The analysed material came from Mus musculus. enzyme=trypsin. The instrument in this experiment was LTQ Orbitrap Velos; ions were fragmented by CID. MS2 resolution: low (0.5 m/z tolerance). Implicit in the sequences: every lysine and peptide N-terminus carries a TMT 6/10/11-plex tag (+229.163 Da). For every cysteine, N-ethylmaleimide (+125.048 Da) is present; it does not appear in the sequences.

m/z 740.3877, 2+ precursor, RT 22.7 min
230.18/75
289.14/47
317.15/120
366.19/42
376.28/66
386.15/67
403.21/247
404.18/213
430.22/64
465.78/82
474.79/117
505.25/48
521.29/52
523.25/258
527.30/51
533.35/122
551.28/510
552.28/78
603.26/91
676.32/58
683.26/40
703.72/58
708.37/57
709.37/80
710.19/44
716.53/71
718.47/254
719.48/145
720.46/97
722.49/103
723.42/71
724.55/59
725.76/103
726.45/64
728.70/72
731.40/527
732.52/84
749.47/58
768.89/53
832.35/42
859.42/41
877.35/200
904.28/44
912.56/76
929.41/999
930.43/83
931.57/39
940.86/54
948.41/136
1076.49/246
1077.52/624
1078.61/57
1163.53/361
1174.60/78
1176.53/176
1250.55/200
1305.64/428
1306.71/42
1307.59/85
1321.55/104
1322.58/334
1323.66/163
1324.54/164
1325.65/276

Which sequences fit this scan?
SSFPTQAEVER (confidence 99%)

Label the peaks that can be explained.
289.14 a1 | 317.15 b1 | 366.19 y6^2 | 376.28 a2 | 403.21 y3 | 404.18 b2 | 523.25 a3 | 533.35 b3-18 | 551.28 b3 | 552.28 b3 isotope | 603.26 y5 | 749.47 b5 | 832.35 y7 | 859.42 b6-18 | 877.35 b6 | 929.41 y8 | 948.41 b7 | 1076.49 y9 | 1077.52 b8 | 1078.61 b8 isotope | 1163.53 y10 | 1176.53 b9 | 1305.64 b10 | 1306.71 b10 isotope

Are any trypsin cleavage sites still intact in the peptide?
Zero.

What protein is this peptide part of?
Zinc fingers and homeoboxes protein 2 (Zhx2, Q8C0C0), residues 551 to 561.

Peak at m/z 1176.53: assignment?
For m/z 1176.53, the assignment is b9: the first 9 residues (SSFPTQAEV), charge 1+.

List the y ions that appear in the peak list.
y3, y5, y6, y7, y8, y9 and y10.